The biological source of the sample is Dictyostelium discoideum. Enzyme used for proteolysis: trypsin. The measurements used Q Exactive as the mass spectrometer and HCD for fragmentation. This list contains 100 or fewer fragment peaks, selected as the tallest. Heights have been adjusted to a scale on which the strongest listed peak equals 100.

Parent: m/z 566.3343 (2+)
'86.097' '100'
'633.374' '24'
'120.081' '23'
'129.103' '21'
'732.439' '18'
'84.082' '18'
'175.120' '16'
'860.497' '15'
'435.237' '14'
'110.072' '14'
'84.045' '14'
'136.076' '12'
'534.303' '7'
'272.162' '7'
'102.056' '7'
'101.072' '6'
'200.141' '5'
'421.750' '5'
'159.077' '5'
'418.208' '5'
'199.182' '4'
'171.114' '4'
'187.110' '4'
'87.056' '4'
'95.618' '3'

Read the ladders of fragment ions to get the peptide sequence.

Precursor record: m/z 566.3343 | charge 2+ | neutral mass 1130.654 Da.

Stepping through the y ions from the C-terminus, beginning from water plus a proton (19.018):
y1 175.120: +156.102 = R
y3 435.237: +260.117 = a gap (could be L/I + M(+15.99), or P + Y, in either order)
y4 534.303: +99.066 = V
y5 633.374: +99.071 = V
y6 732.439: +99.065 = V
y7 860.497: +128.058 = Q
The gap from the last y ion to the whole peptide (MH+) is 271.16, which corresponds to residues left unassigned

The b-ion series, read from the N-terminus, with a start of 1.007 (one proton):
b2 159.077: +158.070 = a gap (could be A + S, or G + T, in either order)
b3 272.162: +113.085 = L/I

These steps get as far as [158.070]LQVVV[260.117]R, leaving the gaps open. L = Leu or Ile.

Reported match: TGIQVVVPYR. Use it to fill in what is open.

TG accounts for the 158.070 gap (calc. 158.069).
PY accounts for the 260.117 gap (calc. 260.116).
Total: 1130.645 Da calculated, 1130.654 Da from the precursor.

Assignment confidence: 0.99
What each peak is:
- Imm-Q-NH3, 84.045
- Imm-L/I, 86.097
- Imm-Q, 101.072
- Imm-Y, 136.076
- b2, 159.077
- internal GI, 171.114
- y1, 175.120
- b3, 272.162
- y3-NH3, 418.208
- y3, 435.237
- y4, 534.303
- y5, 633.374
- y6, 732.439
- y7, 860.497